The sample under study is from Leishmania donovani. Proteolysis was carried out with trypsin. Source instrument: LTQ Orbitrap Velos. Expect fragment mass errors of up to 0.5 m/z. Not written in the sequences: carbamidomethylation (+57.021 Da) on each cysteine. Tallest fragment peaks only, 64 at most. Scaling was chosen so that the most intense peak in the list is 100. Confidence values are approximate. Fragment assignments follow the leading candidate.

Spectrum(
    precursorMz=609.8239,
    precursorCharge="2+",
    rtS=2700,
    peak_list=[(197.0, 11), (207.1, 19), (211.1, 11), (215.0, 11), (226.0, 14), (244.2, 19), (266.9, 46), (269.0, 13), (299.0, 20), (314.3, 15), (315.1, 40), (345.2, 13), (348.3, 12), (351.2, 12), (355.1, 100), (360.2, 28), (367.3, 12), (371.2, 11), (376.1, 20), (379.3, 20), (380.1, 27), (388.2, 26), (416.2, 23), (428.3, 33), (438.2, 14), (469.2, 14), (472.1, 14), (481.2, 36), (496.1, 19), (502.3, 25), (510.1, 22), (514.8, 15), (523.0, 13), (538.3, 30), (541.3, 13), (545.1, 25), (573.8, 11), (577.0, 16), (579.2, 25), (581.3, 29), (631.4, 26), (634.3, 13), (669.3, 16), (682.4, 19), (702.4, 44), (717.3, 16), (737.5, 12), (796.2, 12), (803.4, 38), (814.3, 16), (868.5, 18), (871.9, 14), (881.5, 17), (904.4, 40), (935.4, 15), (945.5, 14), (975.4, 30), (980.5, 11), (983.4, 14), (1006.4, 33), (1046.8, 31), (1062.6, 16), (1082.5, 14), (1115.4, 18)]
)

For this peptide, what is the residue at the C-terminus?
It is lysine (K).

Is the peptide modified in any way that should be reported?
None to report.

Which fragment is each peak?
360.2 y4
502.3 y6 +AA
631.4 y7 +E
702.4 y8 +A
803.4 y9 +T
904.4 y10 +T
975.4 y11 +A
244.2 b3 +TAA
315.1 b4 +A
416.2 b5 +T
717.3 b8 +TAE
226.0 b3-H2O
983.4 b12-H2O
388.2 a5

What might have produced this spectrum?
- TAAATTAEAAAAAK (almost certain)